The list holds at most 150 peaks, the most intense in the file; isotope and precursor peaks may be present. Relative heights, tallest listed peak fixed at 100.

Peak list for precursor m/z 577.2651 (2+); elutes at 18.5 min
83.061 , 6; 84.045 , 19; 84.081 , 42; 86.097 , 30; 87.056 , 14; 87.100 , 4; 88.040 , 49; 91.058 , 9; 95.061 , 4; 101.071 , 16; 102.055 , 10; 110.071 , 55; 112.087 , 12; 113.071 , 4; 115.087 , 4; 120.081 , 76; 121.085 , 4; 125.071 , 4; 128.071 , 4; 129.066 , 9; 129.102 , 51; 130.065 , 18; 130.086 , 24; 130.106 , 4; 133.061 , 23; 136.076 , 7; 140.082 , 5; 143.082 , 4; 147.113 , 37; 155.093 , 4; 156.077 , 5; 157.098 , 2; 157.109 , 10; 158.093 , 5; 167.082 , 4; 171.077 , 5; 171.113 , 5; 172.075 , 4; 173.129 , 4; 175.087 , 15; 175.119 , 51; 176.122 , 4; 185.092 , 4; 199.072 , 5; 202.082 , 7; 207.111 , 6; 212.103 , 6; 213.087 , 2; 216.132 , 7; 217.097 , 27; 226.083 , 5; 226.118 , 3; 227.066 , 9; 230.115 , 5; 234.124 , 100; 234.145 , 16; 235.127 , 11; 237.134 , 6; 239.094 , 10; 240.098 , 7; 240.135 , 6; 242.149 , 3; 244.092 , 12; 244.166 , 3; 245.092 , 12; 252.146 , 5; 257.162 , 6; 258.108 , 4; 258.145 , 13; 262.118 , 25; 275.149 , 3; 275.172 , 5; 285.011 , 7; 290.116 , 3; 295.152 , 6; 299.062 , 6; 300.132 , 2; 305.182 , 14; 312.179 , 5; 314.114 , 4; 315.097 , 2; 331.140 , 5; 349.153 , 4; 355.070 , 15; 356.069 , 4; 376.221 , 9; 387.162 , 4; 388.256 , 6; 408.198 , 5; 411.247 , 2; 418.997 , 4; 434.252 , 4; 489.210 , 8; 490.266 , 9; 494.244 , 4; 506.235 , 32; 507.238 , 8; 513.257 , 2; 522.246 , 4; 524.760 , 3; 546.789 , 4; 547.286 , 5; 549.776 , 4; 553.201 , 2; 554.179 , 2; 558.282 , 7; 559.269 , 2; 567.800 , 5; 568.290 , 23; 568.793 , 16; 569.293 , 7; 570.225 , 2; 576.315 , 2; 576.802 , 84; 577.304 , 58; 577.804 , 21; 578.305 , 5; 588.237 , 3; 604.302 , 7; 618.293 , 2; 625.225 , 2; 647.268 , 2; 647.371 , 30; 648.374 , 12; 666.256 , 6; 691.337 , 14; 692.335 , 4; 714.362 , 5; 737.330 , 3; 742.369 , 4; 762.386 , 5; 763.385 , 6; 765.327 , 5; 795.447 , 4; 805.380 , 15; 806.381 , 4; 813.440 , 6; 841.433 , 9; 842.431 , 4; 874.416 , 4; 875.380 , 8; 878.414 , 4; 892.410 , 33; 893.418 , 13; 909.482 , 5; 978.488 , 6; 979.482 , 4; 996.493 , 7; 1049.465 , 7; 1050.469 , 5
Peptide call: NFSNSNNAASK
Probability correct: 0.99
Molecular formula: C46H72N16O19
Precursor error: -0.3 ppm
Source protein: Suppressor protein MPT5 (MPT5, P39016)
Position in protein: 174-184
Neutral mass: 1152.516 Da
Order not fixed by the main ion series: N1-F2
Assignments: 147.113: y1; 234.145: y2; 305.182: y3; 376.221: y4; 490.266: y5; 604.302: y6; 691.337: y7; 805.380: y8; 892.410: y9; 262.118: b2; 349.153: b3; 129.102: y1-H2O; 130.086: y1-NH3; 216.132: y2-H2O; 875.380: y9-NH3; 245.092: b2-NH3; 331.140: b3-H2O; 87.056: a1; 234.124: a2; 212.103: internal AAS-H2O; 230.115: internal AAS; 300.132: internal NNA; 387.162: internal SNNA; 84.081: imm(K-NH3); 120.081: imm(F); 121.085: imm(F) 13C; 130.106: y1-H2O 13C; 235.127: a2 13C; 692.335: y7 13C; 806.381: y8 13C; 893.418: y9 13C
Another precursor seems to contribute: RYADHVVHR, 2+, precursor 576.80. Ions: 175.119: y1; 312.179: y2; 411.247: y3; 506.235: b4; 647.371: y5; 742.369: b6; 841.433: b7; 978.488: b8

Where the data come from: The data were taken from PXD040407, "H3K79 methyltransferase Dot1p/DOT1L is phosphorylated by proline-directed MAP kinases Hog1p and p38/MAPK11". The sample originates from Saccharomyces cerevisiae. The sample: material: purified Dot1p protein (gel band). The sample was digested using trypsin. Acquisition instrument: Q Exactive HF.